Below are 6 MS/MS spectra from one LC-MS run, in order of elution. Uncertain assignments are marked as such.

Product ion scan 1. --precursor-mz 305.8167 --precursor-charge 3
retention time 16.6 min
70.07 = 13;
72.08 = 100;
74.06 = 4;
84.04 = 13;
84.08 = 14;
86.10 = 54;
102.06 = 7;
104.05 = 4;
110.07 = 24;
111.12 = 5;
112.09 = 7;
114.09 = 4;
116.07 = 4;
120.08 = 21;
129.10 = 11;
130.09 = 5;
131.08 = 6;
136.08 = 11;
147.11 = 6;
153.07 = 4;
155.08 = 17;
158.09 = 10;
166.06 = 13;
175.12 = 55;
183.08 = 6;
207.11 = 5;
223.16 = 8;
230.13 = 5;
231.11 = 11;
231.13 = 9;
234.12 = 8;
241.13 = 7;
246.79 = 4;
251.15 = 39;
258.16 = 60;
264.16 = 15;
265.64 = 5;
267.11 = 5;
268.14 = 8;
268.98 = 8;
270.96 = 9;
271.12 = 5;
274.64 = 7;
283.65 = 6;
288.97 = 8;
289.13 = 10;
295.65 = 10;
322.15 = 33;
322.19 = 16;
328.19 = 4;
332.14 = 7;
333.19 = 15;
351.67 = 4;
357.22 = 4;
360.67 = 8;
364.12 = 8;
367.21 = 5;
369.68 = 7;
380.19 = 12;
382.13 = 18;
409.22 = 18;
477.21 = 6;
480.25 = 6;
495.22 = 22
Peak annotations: no ion series assigned
Assignment: no peptide assigned

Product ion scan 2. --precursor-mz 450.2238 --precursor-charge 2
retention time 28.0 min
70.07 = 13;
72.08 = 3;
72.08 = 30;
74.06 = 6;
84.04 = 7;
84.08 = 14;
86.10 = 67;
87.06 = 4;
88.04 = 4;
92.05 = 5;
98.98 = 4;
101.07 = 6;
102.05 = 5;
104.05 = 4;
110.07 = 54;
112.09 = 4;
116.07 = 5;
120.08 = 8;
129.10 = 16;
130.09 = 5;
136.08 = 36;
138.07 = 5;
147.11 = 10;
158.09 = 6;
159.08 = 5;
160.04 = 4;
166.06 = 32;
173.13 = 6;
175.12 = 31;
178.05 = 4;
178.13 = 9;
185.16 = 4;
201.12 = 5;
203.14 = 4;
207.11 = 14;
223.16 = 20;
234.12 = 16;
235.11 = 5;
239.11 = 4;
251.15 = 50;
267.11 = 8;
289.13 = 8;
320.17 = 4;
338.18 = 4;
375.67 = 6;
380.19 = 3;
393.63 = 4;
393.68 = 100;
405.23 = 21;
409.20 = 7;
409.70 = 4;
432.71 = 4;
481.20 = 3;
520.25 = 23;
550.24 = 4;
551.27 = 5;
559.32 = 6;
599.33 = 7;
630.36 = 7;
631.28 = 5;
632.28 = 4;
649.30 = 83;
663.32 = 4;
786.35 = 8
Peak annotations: no ion series assigned
Assignment: no confident match

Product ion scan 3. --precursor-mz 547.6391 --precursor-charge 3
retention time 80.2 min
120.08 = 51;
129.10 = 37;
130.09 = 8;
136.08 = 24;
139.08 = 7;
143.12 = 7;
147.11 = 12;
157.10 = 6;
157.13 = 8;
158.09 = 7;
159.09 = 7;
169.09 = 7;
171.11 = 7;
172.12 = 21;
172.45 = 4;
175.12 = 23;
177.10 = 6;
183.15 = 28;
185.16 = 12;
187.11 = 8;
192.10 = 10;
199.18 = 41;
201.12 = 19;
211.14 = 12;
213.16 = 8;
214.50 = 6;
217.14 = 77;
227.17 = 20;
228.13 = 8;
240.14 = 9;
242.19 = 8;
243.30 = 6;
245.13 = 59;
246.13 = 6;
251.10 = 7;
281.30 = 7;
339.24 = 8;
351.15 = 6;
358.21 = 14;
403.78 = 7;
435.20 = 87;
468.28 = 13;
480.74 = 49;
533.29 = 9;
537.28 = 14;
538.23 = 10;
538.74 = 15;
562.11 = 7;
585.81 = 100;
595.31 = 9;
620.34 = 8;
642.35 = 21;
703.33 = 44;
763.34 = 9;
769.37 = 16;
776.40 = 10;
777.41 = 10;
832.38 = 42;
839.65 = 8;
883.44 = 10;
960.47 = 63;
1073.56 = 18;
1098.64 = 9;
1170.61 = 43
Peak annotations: no ion series assigned
Assignment: unidentified

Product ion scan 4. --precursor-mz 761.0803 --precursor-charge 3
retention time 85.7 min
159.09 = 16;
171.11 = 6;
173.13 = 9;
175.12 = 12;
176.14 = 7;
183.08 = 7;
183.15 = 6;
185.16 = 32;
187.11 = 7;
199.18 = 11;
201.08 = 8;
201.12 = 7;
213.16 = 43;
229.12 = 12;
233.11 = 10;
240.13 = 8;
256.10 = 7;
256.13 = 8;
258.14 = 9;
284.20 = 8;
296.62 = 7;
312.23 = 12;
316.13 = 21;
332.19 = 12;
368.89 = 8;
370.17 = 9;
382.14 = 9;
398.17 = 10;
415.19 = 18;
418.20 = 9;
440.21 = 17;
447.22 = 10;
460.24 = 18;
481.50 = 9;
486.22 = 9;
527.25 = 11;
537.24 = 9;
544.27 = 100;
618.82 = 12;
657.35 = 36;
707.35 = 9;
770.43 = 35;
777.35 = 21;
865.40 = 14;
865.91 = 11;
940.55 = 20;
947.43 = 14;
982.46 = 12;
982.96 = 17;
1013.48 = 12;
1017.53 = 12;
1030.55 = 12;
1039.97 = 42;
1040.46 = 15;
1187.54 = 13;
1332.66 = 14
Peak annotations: 332.19 [y3 +NAK], 447.22 [y4 +D], 544.27 [y5 +P], 657.35 [y6 +I], 770.43 [y7 +I], 940.55 [y9 +GI], 213.16 [b2 +VL], 312.23 [b3 +V], 201.12 [y2-NH3], 527.25 [y5-NH3], 185.16 [a2], 240.13 [int(PAA)], 258.14 [int(SGI)], 284.20 [int(GII)], 398.17 [int(PDNA)], 440.21 [int(IPDN)]
Assignment: VLVEPAAAETTTASGIIIPDNAK
Probability: 90%
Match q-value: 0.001

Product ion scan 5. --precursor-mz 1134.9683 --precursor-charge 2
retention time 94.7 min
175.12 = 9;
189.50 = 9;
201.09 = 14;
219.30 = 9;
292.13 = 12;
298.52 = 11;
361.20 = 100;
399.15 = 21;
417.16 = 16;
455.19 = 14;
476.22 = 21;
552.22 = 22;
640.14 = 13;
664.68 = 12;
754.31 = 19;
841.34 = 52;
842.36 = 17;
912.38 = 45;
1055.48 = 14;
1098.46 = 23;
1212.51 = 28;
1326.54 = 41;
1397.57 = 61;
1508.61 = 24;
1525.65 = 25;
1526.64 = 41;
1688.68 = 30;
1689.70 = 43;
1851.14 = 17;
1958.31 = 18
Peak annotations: 175.12 [y1 +R], 361.20 [y2 +W], 476.22 [y3 +D], 754.31 [y5 +YD], 841.34 [y6 +S], 912.38 [y7 +A], 1098.46 [y8 +W], 1212.51 [y9 +N], 1326.54 [y10 +N], 1397.57 [y11 +A], 1525.65 [y12 +Q], 1688.68 [y13 +Y], 201.09 [b2 +AE], 417.16 [b4 +DT], 1508.61 [y12-NH3], 399.15 [b4-H2O], 292.13 [int(YQ)], 455.19 [int(YYQ)]
Assignment: AEDTYYQANNWASYDDWR with an M+1 precursor
Probability: 99%
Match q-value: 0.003

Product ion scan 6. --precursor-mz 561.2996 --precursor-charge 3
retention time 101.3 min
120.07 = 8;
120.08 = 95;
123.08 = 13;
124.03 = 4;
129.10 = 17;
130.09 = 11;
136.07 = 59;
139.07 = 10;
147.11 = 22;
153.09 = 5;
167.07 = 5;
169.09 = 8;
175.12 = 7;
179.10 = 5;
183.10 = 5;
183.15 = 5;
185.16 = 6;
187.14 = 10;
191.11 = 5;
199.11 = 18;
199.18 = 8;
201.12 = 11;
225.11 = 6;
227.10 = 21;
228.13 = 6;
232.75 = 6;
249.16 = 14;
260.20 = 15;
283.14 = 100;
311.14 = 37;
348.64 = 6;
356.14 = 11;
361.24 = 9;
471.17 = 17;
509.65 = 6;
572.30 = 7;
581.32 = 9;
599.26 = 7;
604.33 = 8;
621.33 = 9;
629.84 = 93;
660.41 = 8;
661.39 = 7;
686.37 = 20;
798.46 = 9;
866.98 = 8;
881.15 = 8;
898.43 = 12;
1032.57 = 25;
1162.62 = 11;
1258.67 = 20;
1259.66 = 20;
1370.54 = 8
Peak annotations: 147.11 [y1 +K], 260.20 [y2 +L], 361.24 [y3 +T], 1032.57 [y8], 1258.67 [y10 +PE], 629.84 [y10²⁺], 686.37 [y11²⁺ +I], 311.14 [b2 +FY], 129.10 [y1-H2O], 130.09 [y1-NH3], 572.30 [y9-H2O²⁺], 621.33 [y10-NH3²⁺], 283.14 [a2], 199.11 [int(PE-CO)], 201.12 [int(VT)], 227.10 [int(PE)], 356.14 [int(PEE)], 120.08 [immonium F], 136.07 [immonium Y]
Assignment: FYIPEED[Methyl]KWVTLK
Probability: 30%
Alternatives: FYIPEE[Methyl]DKWVTLK (30%); FYIPEEDK[Methyl]WVTLK (10%)
Positional isomers that this scan does not fully resolve.

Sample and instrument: Sample conditions: organism: bacterioplankton community (unclassified bacteria); material: seawater, 0.2-3 µm filter fraction (free-living bacteria); setting: coastal North Sea, 1 m depth, spring phytoplankton bloom; time: sampling day 7; time of day: 9 pm (late); fraction: gel slice 19. The proteins underwent trypsin digestion. Precursors were fragmented using HCD; instrument: Q Exactive.